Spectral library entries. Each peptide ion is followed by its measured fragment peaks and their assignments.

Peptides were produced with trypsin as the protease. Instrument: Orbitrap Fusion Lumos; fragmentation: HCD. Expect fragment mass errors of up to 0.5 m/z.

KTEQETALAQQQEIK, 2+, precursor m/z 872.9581
```text
230.2  152 [b2]
240.2  177
257.2  147
258.2  258
260.3  358 [y2]
341.3  154 [b3-H2O]
359.3  273 [b3]
369.2  188
371.3  266 [y3-H2O]
386.3  148
389.3  193 [y3]
470.3  184 [b4-NH3]
499.4  142 [y4-H2O]
500.4  165 [y4-NH3]
517.4  283 [y4]
616.4  255 [b5]
627.5  160 [y5-H2O]
628.5  202 [y5-NH3]
645.5  279 [y5]
679.2  174 [b12++]
699.5  168 [b6-H2O]
717.5  191 [b6]
743.7  303 [b13++]
756.5  195 [y6-NH3]
770.5  142 [b7-H2O]
773.5  445 [y6]
774.5  221 [y6 isotope]
788.5  360 [b7]
789.5  163 [b7 isotope]
793.5  214
844.6  1000 [y7]
845.5  462 [y7 isotope]
855.7  286
864.4  778 [precursor-H2O++]
865.2  559
883.6  142 [b8-H2O]
901.6  626 [b8]
902.5  331 [b8 isotope]
957.6  624 [y8]
958.6  355 [y8 isotope]
972.6  501 [b9]
973.6  277 [b9 isotope]
1028.7  582 [y9]
1029.6  333 [y9 isotope]
1100.6  386 [b10]
1101.6  254 [b10 isotope]
1129.7  721 [y10]
1130.7  478 [y10 isotope]
1228.6  204 [b11]
1229.7  190 [b11 isotope]
1258.7  486 [y11]
1259.7  368 [y11 isotope]
1369.8  196 [y12-NH3]
1386.8  261 [y12]
1387.8  203 [y12 isotope]
1485.8  235 [b13]
1486.8  203 [b13 isotope]
1515.9  265 [y13]
1516.8  265 [y13 isotope]
1598.9  139 [b14]
1599.9  168 [y14-NH3]
1616.9  331 [y14]
1617.9  355 [y14 isotope]
1618.9  161
```
ID confidence: 99%

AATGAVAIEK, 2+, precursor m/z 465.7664
```text
159.4  131
171.4  35
173.4  58
185.4  37
198.5  40
199.4  63
212.5  75
228.4  38
230.4  123
240.4  63
244.4  89 [b3]
258.4  138
276.4  211 [y2]
283.4  86 [b4-H2O]
299.4  120
301.4  86 [b4]
311.4  39
326.4  34
327.4  33
329.4  50
354.4  90 [b5-H2O]
355.4  47
372.4  61
378.0  66
382.4  79
384.5  34
385.8  184
386.4  102
389.5  199 [y3]
390.5  44 [y3 isotope]
395.1  152 [y8++]
399.8  58
400.4  187
410.4  41
412.4  73
413.5  45
421.6  672
435.3  152
435.9  93
453.4  71 [b6-H2O]
457.1  365 [precursor-H2O++]
460.4  475 [y4]
461.4  115 [y4 isotope]
485.4  36
513.5  81
524.4  107 [b7-H2O]
525.4  35 [b7-H2O isotope]
541.4  37 [y5-H2O]
559.5  471 [y5]
560.5  154 [y5 isotope]
630.5  446 [y6]
631.5  171 [y6 isotope]
637.5  50 [b8-H2O]
642.4  33
687.6  1000 [y7]
688.5  468 [y7 isotope]
770.5  47 [y8-H2O]
788.6  865 [y8]
789.5  440 [y8 isotope]
798.5  159
799.5  84
841.6  52 [y9-H2O]
859.5  86 [y9]
860.5  47 [y9 isotope]
```
ID confidence: 99%

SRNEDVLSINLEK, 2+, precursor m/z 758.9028
```text
228.0  150
244.1  128 [b2]
258.2  283 [y2-H2O]
276.2  365 [y2]
285.1  106
357.2  103
369.3  113
384.4  184
385.3  102
389.3  280 [y3]
398.4  109
427.1  105
428.3  110
429.2  167
441.2  115
442.2  182
482.3  145
487.2  126 [b4]
498.7  161
499.3  219
500.2  156
503.3  395 [y4]
504.3  125 [y4 isotope]
542.4  152
554.4  132
564.8  115
602.3  545 [b5]
603.3  103 [b5 isotope]
616.4  126 [y5]
621.4  194 [b11++]
701.4  298 [b6]
703.4  185 [y6]
715.4  159 [y12++]
735.4  243
736.3  158
741.5  335
742.4  132
749.8  152 [precursor-H2O++]
750.6  328
814.4  527 [b7]
815.4  221 [b7 isotope]
816.4  161
834.4  292
883.5  323 [b8-H2O]
884.5  173
901.5  697 [b8]
902.6  185 [b8 isotope]
915.5  150 [y8]
916.6  135
986.6  315
987.6  101
1014.6  478 [b9]
1015.6  199 [b9 isotope]
1128.6  1000 [b10]
1129.6  475 [b10 isotope]
1213.7  307
1214.7  173
1241.7  237 [b11]
1242.8  177 [b11 isotope]
1273.7  111 [y11]
1342.8  174
1370.8  474 [b12]
1371.8  389 [b12 isotope]
1388.7  114
```
ID confidence: 99%

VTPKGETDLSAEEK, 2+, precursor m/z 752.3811
```text
173.1  67 [a2]
175.1  100
201.1  59 [b2]
217.2  64
226.2  181
254.0  36
258.2  54 [y2-H2O]
276.2  66 [y2]
278.2  41
282.1  39
387.2  35
476.3  57 [y4]
493.2  46
563.3  54 [y5]
594.5  42
595.6  45
604.1  251 [y11++]
605.0  51
622.4  50
623.4  107
624.5  43
628.4  34
631.4  46
643.6  87 [y12-H2O++]
652.6  1000 [y12++]
653.4  208
654.3  36
676.4  84 [y6]
677.4  38 [y6 isotope]
678.9  32
681.0  44
688.0  49
703.1  158 [y13++]
704.1  55
708.1  133
709.1  33
717.4  32
731.1  45
734.4  278
735.4  251
736.4  55
741.4  38
743.7  256 [precursor-H2O++]
744.5  126
791.5  40 [y7]
828.4  38 [b8]
892.5  81 [y8]
893.5  49 [y8 isotope]
1021.5  46 [y9]
1028.5  54 [b10]
1029.6  38 [b10 isotope]
1060.5  33 [y10-H2O]
1078.5  422 [y10]
1079.6  255 [y10 isotope]
1080.6  72
1102.6  34
1103.6  44
1157.6  44
1187.6  38
1206.6  61 [y11]
1207.7  60
1261.6  38
1303.7  146 [y12]
1304.7  119 [y12 isotope]
```
ID confidence: 99%

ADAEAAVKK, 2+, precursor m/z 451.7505
```text
159.0  347 [a2]
173.1  81
187.1  571 [b2]
188.1  42
201.1  175
212.1  28
228.2  108
230.2  29 [a3]
242.2  33
257.3  70 [y2-H2O]
258.1  265 [b3]
272.1  106
275.2  318 [y2]
276.2  53
314.3  103 [y6-H2O++]
316.2  64
323.3  53 [y6++]
341.1  139
342.1  38
343.2  130
344.2  37
359.0  588 [y7++]
369.2  61 [b4-H2O]
370.3  30
371.3  66
374.3  135 [y3]
387.2  123 [b4]
388.2  40 [b4 isotope]
407.4  76
412.1  41
413.1  55
414.3  42
416.4  423 [y8++]
421.5  35
430.2  30 [a5]
434.3  28
440.2  50 [b5-H2O]
442.5  147
443.3  79
445.4  286 [y4]
446.3  67 [y4 isotope]
458.3  104 [b5]
459.3  28 [b5 isotope]
499.3  31 [y5-NH3]
511.3  28 [b6-H2O]
516.4  892 [y5]
517.4  288 [y5 isotope]
529.3  77 [b6]
557.3  52
627.5  101 [y6-H2O]
628.4  76
645.5  631 [y6]
646.5  247 [y6 isotope]
698.5  48 [y7-H2O]
699.5  28
716.5  1000 [y7]
717.5  460 [y7 isotope]
738.4  37 [b8-H2O]
774.5  31
813.5  43 [y8-H2O]
814.5  32
831.5  348 [y8]
832.5  179 [y8 isotope]
841.5  31
```
ID confidence: 99%

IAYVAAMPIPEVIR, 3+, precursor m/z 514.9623
```text
157.3  27
175.3  41 [y1]
183.3  103
185.3  36 [b2]
199.3  18
211.3  35
227.3  31
235.3  40
307.5  262 [y5++]
322.3  21
326.3  35
327.4  23
334.3  39
348.3  25 [b3]
360.4  18
377.3  27
387.4  90 [y3]
405.4  60
412.5  19
419.3  19
426.4  21
435.4  60
448.4  25
458.4  19
468.3  20
473.4  18
476.4  117
477.4  35
478.4  23
490.4  44 [a5]
491.4  22
496.3  25
497.4  25
501.5  29
508.4  23
517.4  21
518.4  42 [b5]
534.5  19
536.4  25
544.4  33
557.4  27
561.4  33 [a6]
562.4  22
589.4  181 [b6]
590.4  62 [b6 isotope]
595.4  19
596.5  41 [y5-NH3]
607.4  78
608.4  29
613.5  1000 [y5]
614.3  358 [y5 isotope]
615.3  65
621.4  41
635.4  29
649.4  24
675.4  19
692.5  26
720.5  110 [b7]
721.4  51 [b7 isotope]
726.5  36 [y6]
823.6  294 [y7]
824.5  147 [y7 isotope]
825.6  31
1096.7  23 [y10]
```
ID confidence: 99%